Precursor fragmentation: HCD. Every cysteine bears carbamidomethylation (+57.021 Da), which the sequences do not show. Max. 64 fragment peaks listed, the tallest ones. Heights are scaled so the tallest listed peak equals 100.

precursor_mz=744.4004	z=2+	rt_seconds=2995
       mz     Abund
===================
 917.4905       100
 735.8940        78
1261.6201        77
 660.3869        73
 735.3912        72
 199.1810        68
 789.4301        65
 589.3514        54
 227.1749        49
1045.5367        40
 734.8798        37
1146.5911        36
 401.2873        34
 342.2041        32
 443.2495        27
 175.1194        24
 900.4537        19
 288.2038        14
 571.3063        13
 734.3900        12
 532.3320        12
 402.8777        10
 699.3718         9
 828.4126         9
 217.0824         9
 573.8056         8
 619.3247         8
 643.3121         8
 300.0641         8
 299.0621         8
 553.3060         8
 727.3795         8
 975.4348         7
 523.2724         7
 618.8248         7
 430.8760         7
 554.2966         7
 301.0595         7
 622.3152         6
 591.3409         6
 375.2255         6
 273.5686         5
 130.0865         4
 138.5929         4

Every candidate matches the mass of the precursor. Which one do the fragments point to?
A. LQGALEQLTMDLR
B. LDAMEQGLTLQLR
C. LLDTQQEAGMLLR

Answer: C
How many b and y ions match? 2 for A, 2 for B and 19 for C.

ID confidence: 99%
Fragment ions: {"y1": 175.1194, "a2": 199.1810, "internal DT": 217.0824, "b2": 227.1749, "y2": 288.2038, "b3": 342.2041, "y3": 401.2873, "b4": 443.2495, "y9^2": 523.2724, "y4": 532.3320, "b5-18": 553.3060, "b5": 571.3063, "y10^2": 573.8056, "y5": 589.3514, "y11-18^2": 622.3152, "y6": 660.3869, "b6": 699.3718, "precursor-18^2": 735.3912, "precursor-17^2": 735.8940, "y7": 789.4301, "b7": 828.4126, "y8-17": 900.4537, "y8": 917.4905, "y9": 1045.5367, "y10": 1146.5911, "y11": 1261.6201}